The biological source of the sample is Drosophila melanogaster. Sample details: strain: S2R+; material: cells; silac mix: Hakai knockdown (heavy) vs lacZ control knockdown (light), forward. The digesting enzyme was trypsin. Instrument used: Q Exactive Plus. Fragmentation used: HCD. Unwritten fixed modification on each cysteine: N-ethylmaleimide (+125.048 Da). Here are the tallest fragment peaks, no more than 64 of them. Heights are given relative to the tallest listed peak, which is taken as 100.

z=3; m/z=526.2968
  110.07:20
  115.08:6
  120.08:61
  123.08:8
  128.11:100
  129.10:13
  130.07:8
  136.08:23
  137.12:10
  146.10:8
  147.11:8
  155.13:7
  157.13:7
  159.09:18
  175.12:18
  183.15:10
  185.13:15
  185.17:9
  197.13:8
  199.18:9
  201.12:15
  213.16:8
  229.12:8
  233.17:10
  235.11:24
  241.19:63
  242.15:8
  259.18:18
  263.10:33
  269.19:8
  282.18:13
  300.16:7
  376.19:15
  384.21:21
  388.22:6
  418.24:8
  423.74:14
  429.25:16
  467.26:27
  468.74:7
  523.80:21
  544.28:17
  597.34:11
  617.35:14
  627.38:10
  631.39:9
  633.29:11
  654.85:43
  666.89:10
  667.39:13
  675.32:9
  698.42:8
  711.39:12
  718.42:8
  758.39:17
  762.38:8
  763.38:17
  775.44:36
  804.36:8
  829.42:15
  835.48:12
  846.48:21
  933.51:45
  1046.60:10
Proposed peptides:
1) [Acetyl]-LIDFLSAGSTNLKR, 80%
2) another sequence or form, 20%
Fragment matches:
a1 128.11
a2 241.19
imm(F) 120.08
y9 933.51
y12++ 654.85
y7 775.44
internal DF 263.10
y9++ 467.26
internal DF-CO 235.11
y10++ 523.80
b3 384.21
y8 846.48
y1 175.12
internal LS 201.12
internal IDF 376.19
y8++ 423.74
y13++ 711.39
y11++ 597.34
y10 1046.60
y5 631.39
y6 718.42
b2 269.19
internal ID 229.12
y7++ 388.22